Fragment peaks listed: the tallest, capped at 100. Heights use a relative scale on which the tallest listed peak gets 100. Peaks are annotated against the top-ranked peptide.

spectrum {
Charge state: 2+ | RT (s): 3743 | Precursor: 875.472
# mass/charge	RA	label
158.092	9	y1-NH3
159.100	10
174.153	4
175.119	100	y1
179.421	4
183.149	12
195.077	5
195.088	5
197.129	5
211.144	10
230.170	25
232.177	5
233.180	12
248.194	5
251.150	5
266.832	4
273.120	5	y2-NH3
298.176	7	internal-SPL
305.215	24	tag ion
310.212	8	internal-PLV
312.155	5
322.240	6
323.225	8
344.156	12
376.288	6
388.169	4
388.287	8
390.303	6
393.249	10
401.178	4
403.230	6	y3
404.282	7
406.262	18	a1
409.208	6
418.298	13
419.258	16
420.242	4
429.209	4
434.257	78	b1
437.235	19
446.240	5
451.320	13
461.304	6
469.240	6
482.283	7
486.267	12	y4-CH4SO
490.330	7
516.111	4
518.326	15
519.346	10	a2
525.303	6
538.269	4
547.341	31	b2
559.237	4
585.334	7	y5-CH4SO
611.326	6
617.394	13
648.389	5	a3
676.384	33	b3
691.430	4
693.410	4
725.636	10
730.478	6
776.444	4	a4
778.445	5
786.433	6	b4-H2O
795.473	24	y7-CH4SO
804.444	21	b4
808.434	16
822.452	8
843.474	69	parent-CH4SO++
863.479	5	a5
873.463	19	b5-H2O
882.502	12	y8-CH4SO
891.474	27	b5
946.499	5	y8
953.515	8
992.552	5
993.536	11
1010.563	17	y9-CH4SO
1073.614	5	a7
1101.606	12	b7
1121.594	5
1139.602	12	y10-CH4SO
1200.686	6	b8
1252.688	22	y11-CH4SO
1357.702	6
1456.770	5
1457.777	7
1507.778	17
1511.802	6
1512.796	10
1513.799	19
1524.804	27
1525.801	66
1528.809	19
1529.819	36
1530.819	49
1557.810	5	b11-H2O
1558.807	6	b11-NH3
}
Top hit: [TMTpro]-EIEQSPLVM[Oxidation]LDR, near certain
Monoisotopic mass: 1748.9303 Da
Intensity explained: 47%
Cleavages seen: 9 of 11
Species: Rattus norvegicus
Observed mass: 1748.929 Da
Order not shown by the fragments: P6-L7, L10-D11

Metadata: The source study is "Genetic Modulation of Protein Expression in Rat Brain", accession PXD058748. Taxonomy: Rattus norvegicus. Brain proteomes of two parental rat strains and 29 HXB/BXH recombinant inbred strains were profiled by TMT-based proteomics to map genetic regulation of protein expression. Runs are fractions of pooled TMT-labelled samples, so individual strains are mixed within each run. Recorded for this sample: material: whole brain. Protease: trypsin. Run on Orbitrap Fusion, fragmented with HCD.